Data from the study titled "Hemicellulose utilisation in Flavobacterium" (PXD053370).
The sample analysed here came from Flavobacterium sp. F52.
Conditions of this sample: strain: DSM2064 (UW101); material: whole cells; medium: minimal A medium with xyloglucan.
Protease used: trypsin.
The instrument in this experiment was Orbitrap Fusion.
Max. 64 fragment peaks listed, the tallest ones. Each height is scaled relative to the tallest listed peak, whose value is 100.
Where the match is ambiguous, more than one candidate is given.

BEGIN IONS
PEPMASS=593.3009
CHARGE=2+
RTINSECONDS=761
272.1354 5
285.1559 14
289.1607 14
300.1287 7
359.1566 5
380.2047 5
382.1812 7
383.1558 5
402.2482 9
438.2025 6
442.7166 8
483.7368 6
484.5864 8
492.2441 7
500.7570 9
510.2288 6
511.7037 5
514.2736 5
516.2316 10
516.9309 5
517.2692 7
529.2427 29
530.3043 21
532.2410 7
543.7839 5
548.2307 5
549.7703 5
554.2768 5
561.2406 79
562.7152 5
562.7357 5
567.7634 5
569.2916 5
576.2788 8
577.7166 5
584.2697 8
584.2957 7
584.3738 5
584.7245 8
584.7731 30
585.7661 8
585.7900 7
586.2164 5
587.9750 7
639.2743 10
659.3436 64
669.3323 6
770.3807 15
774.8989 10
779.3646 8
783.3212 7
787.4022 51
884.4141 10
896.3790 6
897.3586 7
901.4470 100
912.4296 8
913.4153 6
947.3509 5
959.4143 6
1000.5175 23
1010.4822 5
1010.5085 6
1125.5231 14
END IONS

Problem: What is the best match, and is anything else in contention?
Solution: ANVNQEQLNR
Estimated confidence: 0.99

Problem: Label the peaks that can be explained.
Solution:
* 289.1607 = y2+
* 402.2482 = y3+
* 530.3043 = y4+
* 659.3436 = y5+
* 787.4022 = y6+
* 901.4470 = y7+
* 1000.5175 = y8+
* 500.7570 = y8++
* 285.1559 = b3+
* 272.1354 = y2-NH3+
* 770.3807 = y6-NH3+
* 884.4141 = y7-NH3+
* 442.7166 = y7-NH3++
* 492.2441 = y8-NH3++
* 510.2288 = b5-NH3+
* 639.2743 = b6-NH3+
* 584.2957 = parent-H2O++

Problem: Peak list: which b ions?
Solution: b3.

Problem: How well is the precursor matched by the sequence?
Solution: Calculated m/z: 593.3022; error: -2.1 ppm.